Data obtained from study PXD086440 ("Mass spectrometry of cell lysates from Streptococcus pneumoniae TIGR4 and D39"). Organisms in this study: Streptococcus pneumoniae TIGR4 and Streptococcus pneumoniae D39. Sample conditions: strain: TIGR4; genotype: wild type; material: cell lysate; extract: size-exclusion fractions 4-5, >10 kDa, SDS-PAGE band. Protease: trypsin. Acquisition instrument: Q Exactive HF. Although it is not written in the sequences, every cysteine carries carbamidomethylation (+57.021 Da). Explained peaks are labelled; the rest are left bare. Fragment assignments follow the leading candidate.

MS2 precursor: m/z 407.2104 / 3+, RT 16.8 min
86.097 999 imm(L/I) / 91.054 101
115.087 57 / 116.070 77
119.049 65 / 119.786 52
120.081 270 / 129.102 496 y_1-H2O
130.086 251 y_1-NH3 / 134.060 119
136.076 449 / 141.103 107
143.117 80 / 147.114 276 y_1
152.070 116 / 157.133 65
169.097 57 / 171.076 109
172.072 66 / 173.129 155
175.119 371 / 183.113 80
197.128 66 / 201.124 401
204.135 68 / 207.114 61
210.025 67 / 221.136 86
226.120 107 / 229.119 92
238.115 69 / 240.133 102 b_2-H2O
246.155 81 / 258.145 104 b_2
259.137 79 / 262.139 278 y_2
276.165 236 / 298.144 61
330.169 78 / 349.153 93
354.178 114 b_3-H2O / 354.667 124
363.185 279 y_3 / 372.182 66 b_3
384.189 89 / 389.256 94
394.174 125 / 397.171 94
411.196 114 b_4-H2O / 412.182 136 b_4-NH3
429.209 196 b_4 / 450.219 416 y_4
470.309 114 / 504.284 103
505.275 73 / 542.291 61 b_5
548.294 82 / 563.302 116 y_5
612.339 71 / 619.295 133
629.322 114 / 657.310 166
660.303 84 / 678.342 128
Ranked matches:
* KENGIDLSTDK, probability 0.99
Molecular formula: C50H86N14O21
Calculated monoisotopic mass: 1218.6092 Da
Precursor error: +0.1 ppm
Explained intensity: 42%
Bond coverage: 9 of 10
Species: Streptococcus pneumoniae